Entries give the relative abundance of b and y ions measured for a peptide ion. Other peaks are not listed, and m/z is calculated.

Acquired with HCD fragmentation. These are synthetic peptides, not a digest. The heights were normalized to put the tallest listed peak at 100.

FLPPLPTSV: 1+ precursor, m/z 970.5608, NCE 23
m/z 403.219 intensité 7 (y4)
m/z 568.349 intensité 9 (b5)
m/z 613.356 intensité 2 (y6)
m/z 710.408 intensité 100 (y7)
m/z 853.482 intensité 2 (b8)

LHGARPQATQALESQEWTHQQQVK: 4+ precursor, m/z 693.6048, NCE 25
m/z 251.150 intensité 42 (b2)
m/z 566.305 intensité 8 (b11(2+))
m/z 687.368 intensité 17 (b13(2+))
m/z 841.090 intensité 100 (y22(3+))

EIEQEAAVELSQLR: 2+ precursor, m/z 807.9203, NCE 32
m/z 175.119 intensité 15 (y1)
m/z 243.134 intensité 22 (b2)
m/z 288.203 intensité 10 (y2)
m/z 372.177 intensité 9 (b3)
m/z 416.262 intensité 11 (y3)
m/z 500.235 intensité 8 (b4)
m/z 503.294 intensité 36 (y4)
m/z 616.378 intensité 42 (y5)
m/z 700.315 intensité 4 (b6)
m/z 745.420 intensité 86 (y6)
m/z 771.352 intensité 5 (b7)
m/z 844.489 intensité 79 (y7)
m/z 870.420 intensité 2 (b8)
m/z 915.526 intensité 90 (y8)
m/z 986.563 intensité 100 (y9)
m/z 1115.605 intensité 58 (y10)
m/z 1243.664 intensité 26 (y11)
m/z 1372.707 intensité 18 (y12)

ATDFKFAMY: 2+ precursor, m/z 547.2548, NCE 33
m/z 173.092 intensité 39 (b2)
m/z 182.081 intensité 100 (y1)
m/z 288.119 intensité 13 (b3)
m/z 313.122 intensité 23 (y2)
m/z 391.198 intensité 8 (b7(2+))
m/z 435.187 intensité 7 (b4)
m/z 563.282 intensité 4 (b5)
m/z 659.322 intensité 21 (y5)
m/z 710.351 intensité 22 (b6)
m/z 781.388 intensité 38 (b7)
m/z 806.391 intensité 21 (y6)
m/z 912.428 intensité 14 (b8)
m/z 921.417 intensité 31 (y7)
m/z 1022.465 intensité 4 (y8)

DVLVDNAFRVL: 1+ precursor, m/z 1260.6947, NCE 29
m/z 215.103 intensité 2 (b2)
m/z 328.187 intensité 7 (b3)
m/z 387.271 intensité 2 (y3)
m/z 427.255 intensité 3 (b4)
m/z 534.340 intensité 2 (y4)
m/z 605.377 intensité 5 (y5)
m/z 656.325 intensité 1 (b6)
m/z 719.420 intensité 100 (y6)
m/z 727.362 intensité 8 (b7)
m/z 834.447 intensité 6 (y7)
m/z 874.430 intensité 2 (b8)
m/z 1030.532 intensité 17 (b9)
m/z 1046.599 intensité 3 (y9)
m/z 1129.600 intensité 13 (b10)
m/z 1145.668 intensité 52 (y10)

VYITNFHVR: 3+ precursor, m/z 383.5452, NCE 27
m/z 175.119 intensité 8 (y1)
m/z 263.139 intensité 10 (b2)
m/z 274.187 intensité 7 (y2)
m/z 279.661 intensité 2 (y4(2+))
m/z 336.682 intensité 10 (y5(2+))
m/z 387.206 intensité 44 (y6(2+))
m/z 411.246 intensité 21 (y3)
m/z 443.748 intensité 33 (y7(2+))
m/z 525.280 intensité 9 (y8(2+))
m/z 558.315 intensité 24 (y4)
m/z 672.358 intensité 44 (y5)
m/z 773.405 intensité 100 (y6)
m/z 886.489 intensité 4 (y7)

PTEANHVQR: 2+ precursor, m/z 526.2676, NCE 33
m/z 175.119 intensité 23 (y1)
m/z 199.108 intensité 32 (b2)
m/z 303.178 intensité 22 (y2)
m/z 328.150 intensité 13 (b3)
m/z 362.696 intensité 7 (y6(2+))
m/z 399.187 intensité 7 (b4)
m/z 402.246 intensité 24 (y3)
m/z 427.217 intensité 17 (y7(2+))
m/z 477.741 intensité 45 (y8(2+))
m/z 513.230 intensité 4 (b5)
m/z 539.305 intensité 36 (y4)
m/z 650.289 intensité 10 (b6)
m/z 653.348 intensité 42 (y5)
m/z 724.385 intensité 63 (y6)
m/z 749.358 intensité 6 (b7)
m/z 853.427 intensité 92 (y7)
m/z 877.416 intensité 5 (b8)
m/z 954.475 intensité 100 (y8)

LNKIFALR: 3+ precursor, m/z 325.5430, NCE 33
m/z 175.119 intensité 59 (y1)
m/z 228.134 intensité 2 (b2)
m/z 288.203 intensité 22 (y2)
m/z 356.229 intensité 12 (b3)
m/z 359.240 intensité 42 (y3)
m/z 374.247 intensité 2 (y6(2+))
m/z 469.313 intensité 4 (b4)
m/z 506.309 intensité 100 (y4)
m/z 619.393 intensité 67 (y5)
m/z 747.488 intensité 3 (y6)

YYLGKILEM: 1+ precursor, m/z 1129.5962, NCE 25
m/z 327.134 intensité 16 (b2)
m/z 440.218 intensité 14 (b3)
m/z 497.239 intensité 9 (b4)
m/z 625.334 intensité 35 (b5)
m/z 633.364 intensité 7 (y5)
m/z 690.385 intensité 19 (y6)
m/z 738.419 intensité 100 (b6)
m/z 803.470 intensité 17 (y7)
m/z 851.503 intensité 72 (b7)
m/z 966.533 intensité 2 (y8)
m/z 980.545 intensité 77 (b8)

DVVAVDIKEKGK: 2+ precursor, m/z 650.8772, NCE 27
m/z 147.113 intensité 4 (y1)
m/z 204.134 intensité 16 (y2)
m/z 215.103 intensité 66 (b2)
m/z 314.171 intensité 52 (b3)
m/z 332.229 intensité 11 (y3)
m/z 385.208 intensité 54 (b4)
m/z 458.777 intensité 8 (y8(2+))
m/z 461.272 intensité 10 (y4)
m/z 484.277 intensité 12 (b5)
m/z 494.295 intensité 43 (y9(2+))
m/z 543.830 intensité 100 (y10(2+))
m/z 577.824 intensité 2 (b11(2+))
m/z 589.367 intensité 13 (y5)
m/z 593.364 intensité 11 (y11(2+))
m/z 599.304 intensité 8 (b6)
m/z 702.451 intensité 21 (y6)
m/z 712.388 intensité 4 (b7)
m/z 817.478 intensité 55 (y7)
m/z 916.546 intensité 46 (y8)
m/z 969.525 intensité 11 (b9)
m/z 987.583 intensité 69 (y9)
m/z 1086.652 intensité 25 (y10)
m/z 1097.620 intensité 8 (b10)
m/z 1154.642 intensité 3 (b11)

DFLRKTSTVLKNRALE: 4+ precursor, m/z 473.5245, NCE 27
m/z 148.060 intensité 20 (y1)
m/z 263.103 intensité 13 (b2)
m/z 381.219 intensité 7 (b6(2+))
m/z 505.970 intensité 7 (y13(3+))
m/z 524.793 intensité 7 (b9(2+))
m/z 543.665 intensité 100 (y14(3+))
m/z 565.830 intensité 20 (y10(2+))
m/z 582.012 intensité 27 (b15(3+))
m/z 592.688 intensité 13 (y15(3+))
m/z 602.326 intensité 20 (y5)

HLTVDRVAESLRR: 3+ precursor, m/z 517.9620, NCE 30
m/z 175.119 intensité 39 (y1)
m/z 251.150 intensité 49 (b2)
m/z 266.172 intensité 7 (y4(2+))
m/z 352.198 intensité 2 (b3)
m/z 361.701 intensité 2 (b6(2+))
m/z 415.746 intensité 1 (y7(2+))
m/z 493.796 intensité 17 (y8(2+))
m/z 511.275 intensité 2 (b9(2+))
m/z 531.336 intensité 2 (y4)
m/z 551.310 intensité 3 (y9(2+))
m/z 566.293 intensité 4 (b5)
m/z 600.844 intensité 7 (y10(2+))
m/z 651.368 intensité 100 (y11(2+))
m/z 660.379 intensité 2 (y5)
m/z 689.383 intensité 26 (b12(2+))
m/z 707.910 intensité 46 (y12(2+))
m/z 830.484 intensité 1 (y7)
m/z 1021.543 intensité 1 (b9)

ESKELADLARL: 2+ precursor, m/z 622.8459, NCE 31
m/z 132.102 intensité 3 (y1)
m/z 217.082 intensité 2 (b2)
m/z 288.203 intensité 4 (y2)
m/z 345.177 intensité 9 (b3)
m/z 359.240 intensité 10 (y3)
m/z 472.324 intensité 40 (y4)
m/z 474.219 intensité 20 (b4)
m/z 514.809 intensité 36 (y9(2+))
m/z 557.299 intensité 20 (b10(2+))
m/z 558.325 intensité 20 (y10(2+))
m/z 587.351 intensité 32 (y5)
m/z 658.388 intensité 89 (y6)
m/z 771.472 intensité 100 (y7)
m/z 773.368 intensité 3 (b7)
m/z 900.515 intensité 93 (y8)
m/z 1028.610 intensité 8 (y9)